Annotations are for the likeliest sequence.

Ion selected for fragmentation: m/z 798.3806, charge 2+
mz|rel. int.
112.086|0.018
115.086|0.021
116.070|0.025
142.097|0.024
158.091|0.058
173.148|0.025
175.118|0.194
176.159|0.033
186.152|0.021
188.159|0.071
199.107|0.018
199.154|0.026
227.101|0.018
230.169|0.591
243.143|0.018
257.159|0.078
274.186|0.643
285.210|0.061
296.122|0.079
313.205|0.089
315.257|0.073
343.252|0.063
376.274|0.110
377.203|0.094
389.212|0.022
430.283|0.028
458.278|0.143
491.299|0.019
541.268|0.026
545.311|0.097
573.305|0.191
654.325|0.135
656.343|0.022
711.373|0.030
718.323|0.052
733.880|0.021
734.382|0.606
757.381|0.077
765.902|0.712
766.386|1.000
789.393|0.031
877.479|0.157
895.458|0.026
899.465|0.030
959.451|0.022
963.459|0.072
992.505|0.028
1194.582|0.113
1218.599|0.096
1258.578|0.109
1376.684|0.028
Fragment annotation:
mz,ion
175.118,y1
274.186,y2
389.212,y3
343.252,b1
458.278,b2
573.305,b3
963.459,b7
158.091,y1-NH3
257.159,y2-NH3
711.373,y7-CH4SO
959.451,y9-CH4SO
656.343,b4-CH4SO
899.465,b7-CH4SO
1258.578,b10-CH4SO
315.257,a1
430.283,a2
545.311,a3
112.086,Imm-R-NH3
230.169,intact tag
Candidate: (tmt)-IDDM(ox)TAAPM(ox)DVR (firm, 99%)
Elemental formula: C62[13C]4H111N16[15N]O24S2
Calculated mass: 1594.7534 Da
Precursor error: -4.2 ppm
Backbone bonds with an ion: 7 of 11
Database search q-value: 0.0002
Species: Rattus norvegicus
Measured neutral mass: 1594.747 Da
Residues whose order the peaks leave open: M4-A7, P8-M9
Further peaks fit a co-eluting peptide: (tmt)-M(ox)PEDGLSEDK(tmt)/2 at m/z 797.90, with y1 376.274, y2 491.299, b4 718.323, y6 877.479, y7 992.505, y9 1218.599

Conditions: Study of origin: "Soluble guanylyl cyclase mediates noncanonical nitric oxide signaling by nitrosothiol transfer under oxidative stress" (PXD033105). The study's record names Mus musculus and Rattus norvegicus. Digested with trypsin. MS used: Q Exactive HF.